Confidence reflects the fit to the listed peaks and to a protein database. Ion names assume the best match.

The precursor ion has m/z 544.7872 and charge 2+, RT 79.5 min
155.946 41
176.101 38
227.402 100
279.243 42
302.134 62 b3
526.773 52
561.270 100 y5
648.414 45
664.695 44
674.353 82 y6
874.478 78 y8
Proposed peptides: {"VDSLLGPEMK": "highly likely"}
Mods: none | Matched intensity: 47% | Bond coverage: 4 of 9 | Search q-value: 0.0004

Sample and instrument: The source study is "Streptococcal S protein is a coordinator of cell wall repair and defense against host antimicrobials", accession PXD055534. The biological source of the sample is Streptococcus pneumoniae D39. Protease used: trypsin. Data were collected on Orbitrap Exploris 480.